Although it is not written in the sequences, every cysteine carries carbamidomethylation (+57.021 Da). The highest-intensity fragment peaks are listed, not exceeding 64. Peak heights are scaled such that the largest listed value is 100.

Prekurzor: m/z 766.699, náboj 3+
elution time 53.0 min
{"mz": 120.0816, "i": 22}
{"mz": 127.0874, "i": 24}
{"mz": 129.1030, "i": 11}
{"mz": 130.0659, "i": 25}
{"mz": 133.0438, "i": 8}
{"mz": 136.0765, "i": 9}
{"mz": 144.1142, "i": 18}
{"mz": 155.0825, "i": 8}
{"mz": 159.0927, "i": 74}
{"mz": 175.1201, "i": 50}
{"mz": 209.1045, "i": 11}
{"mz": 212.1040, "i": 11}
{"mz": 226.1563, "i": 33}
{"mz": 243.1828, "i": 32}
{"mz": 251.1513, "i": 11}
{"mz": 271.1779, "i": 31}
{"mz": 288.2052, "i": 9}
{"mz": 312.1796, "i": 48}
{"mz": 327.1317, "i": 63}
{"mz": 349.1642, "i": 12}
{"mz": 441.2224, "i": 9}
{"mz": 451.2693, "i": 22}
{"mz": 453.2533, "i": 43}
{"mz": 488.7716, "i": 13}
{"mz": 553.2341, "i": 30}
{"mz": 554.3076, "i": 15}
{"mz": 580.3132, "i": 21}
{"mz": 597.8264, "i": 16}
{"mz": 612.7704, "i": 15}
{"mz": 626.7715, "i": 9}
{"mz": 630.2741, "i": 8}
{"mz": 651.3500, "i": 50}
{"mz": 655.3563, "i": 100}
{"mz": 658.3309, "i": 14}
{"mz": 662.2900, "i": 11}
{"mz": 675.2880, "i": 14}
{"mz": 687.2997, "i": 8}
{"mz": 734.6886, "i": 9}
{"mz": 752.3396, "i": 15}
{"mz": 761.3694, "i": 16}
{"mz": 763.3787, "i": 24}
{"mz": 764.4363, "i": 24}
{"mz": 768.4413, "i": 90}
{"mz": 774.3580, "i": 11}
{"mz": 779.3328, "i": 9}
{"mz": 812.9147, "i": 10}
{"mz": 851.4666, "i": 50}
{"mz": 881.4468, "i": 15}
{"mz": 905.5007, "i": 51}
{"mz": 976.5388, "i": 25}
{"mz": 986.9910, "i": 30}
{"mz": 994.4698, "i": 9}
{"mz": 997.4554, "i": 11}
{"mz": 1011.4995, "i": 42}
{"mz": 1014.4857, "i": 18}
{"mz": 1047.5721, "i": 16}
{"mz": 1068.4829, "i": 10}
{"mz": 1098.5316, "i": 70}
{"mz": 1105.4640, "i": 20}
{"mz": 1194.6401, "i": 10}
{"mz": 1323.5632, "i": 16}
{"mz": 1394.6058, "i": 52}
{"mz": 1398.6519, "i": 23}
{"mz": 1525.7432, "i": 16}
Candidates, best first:
1. [Carbamyl]-KVPTSNTEGGWSCSLAEYIR 65%
2. K[Carbamyl]VPTSNTEGGWSCSLAEYIR 15%
Marked peaks (top candidate): 175.1201 -> y1 +R; 288.2052 -> y2 +I; 451.2693 -> y3 +Y; 580.3132 -> y4 +E; 651.3500 -> y5 +A; 764.4363 -> y6 +L; 851.4666 -> y7 +S; 1011.4995 -> y8 +C; 1098.5316 -> y9 +S; 1398.6519 -> y12 +GGW; 271.1779 -> b2 +[Carbamyl]-KV; 1014.4857 -> b10; 994.4698 -> y8-NH3; 127.0874 -> b2-H2O(2+); 997.4554 -> b10-NH3; 144.1142 -> a1; 243.1828 -> a2; 630.2741 -> internal PTSNTE; 133.0438 -> immonium C(cam); 136.0765 -> immonium Y; 159.0927 -> immonium W

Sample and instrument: Proteins were digested with trypsin. Fragmentation: HCD; instrument: Orbitrap Exploris 480.